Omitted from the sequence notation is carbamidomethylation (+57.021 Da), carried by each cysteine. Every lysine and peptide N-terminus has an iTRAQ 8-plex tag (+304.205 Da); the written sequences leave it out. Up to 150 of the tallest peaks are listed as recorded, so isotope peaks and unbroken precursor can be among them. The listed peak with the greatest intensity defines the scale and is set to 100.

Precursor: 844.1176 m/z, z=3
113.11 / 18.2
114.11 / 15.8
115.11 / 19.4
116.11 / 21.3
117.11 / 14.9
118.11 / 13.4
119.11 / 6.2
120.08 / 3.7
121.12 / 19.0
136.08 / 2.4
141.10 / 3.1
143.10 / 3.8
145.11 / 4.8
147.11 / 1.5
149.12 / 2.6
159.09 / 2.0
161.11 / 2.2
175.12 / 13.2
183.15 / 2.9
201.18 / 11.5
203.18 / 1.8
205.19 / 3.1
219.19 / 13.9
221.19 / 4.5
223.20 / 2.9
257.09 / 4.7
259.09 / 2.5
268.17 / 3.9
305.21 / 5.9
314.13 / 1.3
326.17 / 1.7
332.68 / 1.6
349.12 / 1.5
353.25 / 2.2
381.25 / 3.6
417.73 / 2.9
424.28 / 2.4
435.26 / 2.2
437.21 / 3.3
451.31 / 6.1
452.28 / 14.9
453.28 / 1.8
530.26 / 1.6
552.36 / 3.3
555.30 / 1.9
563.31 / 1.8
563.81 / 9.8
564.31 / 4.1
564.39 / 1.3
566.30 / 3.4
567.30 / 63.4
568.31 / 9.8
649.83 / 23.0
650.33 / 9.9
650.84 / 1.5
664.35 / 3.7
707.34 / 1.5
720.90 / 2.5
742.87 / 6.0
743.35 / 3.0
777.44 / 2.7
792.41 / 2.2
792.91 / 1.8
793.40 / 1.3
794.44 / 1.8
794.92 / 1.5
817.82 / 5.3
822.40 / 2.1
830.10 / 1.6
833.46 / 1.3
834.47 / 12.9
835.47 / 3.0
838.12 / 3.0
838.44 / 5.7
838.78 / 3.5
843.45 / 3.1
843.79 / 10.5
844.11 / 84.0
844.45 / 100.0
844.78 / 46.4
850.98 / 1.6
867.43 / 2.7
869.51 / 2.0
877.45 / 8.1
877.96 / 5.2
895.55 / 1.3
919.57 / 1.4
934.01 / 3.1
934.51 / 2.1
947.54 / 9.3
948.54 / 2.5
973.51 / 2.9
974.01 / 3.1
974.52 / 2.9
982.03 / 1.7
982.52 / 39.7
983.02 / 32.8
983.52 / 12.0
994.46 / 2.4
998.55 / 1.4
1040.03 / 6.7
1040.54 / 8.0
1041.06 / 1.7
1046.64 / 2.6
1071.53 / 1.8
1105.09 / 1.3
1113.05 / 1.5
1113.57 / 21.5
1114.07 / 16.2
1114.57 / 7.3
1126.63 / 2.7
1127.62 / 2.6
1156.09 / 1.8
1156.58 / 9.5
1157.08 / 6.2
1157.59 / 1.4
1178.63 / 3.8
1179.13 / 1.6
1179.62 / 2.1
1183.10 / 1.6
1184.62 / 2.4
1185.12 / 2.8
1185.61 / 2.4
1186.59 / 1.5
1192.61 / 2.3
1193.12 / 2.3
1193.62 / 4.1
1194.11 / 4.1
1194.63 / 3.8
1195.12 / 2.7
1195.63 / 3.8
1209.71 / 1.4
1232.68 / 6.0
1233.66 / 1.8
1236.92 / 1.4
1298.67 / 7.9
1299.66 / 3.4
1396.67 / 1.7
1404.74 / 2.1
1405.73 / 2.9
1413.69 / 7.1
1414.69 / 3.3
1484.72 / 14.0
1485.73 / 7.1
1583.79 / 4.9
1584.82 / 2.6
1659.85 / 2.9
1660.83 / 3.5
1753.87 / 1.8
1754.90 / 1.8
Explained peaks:
- 175.12: y1
- 437.21: y3
- 869.51: y4
- 435.26: y4(2+)
- 998.55: y5
- 1126.63: y6
- 563.81: y6(2+)
- 1298.67: y8
- 649.83: y8(2+)
- 1413.69: y9
- 707.34: y9(2+)
- 1484.72: y10
- 742.87: y10(2+)
- 1583.79: y11
- 792.41: y11(2+)
- 1753.87: y13
- 877.45: y13(2+)
- 934.01: y14(2+)
- 982.52: y15(2+)
- 1040.03: y16(2+)
- 452.28: b1
- 567.30: b2
- 664.35: b3
- 777.44: b4
- 834.47: b5
- 947.54: b6
- 1046.64: b7
- 1232.68: b9
- 1404.74: b11
- 1178.63: b16(2+)
- 555.30: y6-17(2+)
- 1396.67: y9-17
- 973.51: y15-18(2+)
- 424.28: a1
- 838.12: precursor-18(3+)
- 838.44: precursor-17(3+)
- 844.11: precursor(3+)
- 268.17: int PLG
- 326.17: int DPL
- 381.25: int PLGL
- 305.21: intact tag
- 113.11: reporter ion
- 114.11: reporter ion
- 115.11: reporter ion
- 116.11: reporter ion
- 117.11: reporter ion
- 118.11: reporter ion
- 119.11: reporter ion
- 121.12: reporter ion
- 453.28: b1 isotope
- 564.31: y6(2+) isotope
- 568.31: b2 isotope
- 650.33: y8(2+) isotope
- 650.84: y8(2+) 2nd isotope
- 792.91: y11(2+) isotope
- 835.47: b5 isotope
- 838.78: precursor-17(3+) isotope
- 844.45: precursor(3+) isotope
- 844.78: precursor(3+) 2nd isotope
- 877.96: y13(2+) isotope
- 934.51: y14(2+) isotope
- 948.54: b6 isotope
- 974.01: y15-18(2+) isotope
- 983.02: y15(2+) isotope
- 983.52: y15(2+) 2nd isotope
- 1040.54: y16(2+) isotope
- 1179.13: b16(2+) isotope
- 1179.62: b16(2+) 2nd isotope
- 1299.66: y8 isotope
- 1405.73: b11 isotope
- 1485.73: y10 isotope
Shortlist:
1. FDPLGLVADGDQEKFDR [99%]
Modified residues: only the fixed ones
Theoretical neutral mass: 2529.3325 Da
Matched intensity: 74%
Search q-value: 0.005
Precursor neutral mass: 2529.331 Da

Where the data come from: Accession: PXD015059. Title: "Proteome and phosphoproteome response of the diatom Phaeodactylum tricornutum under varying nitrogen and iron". Biological source: Phaeodactylum tricornutum. Recorded for this sample: material: cells. Proteins were proteolysed with trypsin. Spectra from LTQ Orbitrap Velos.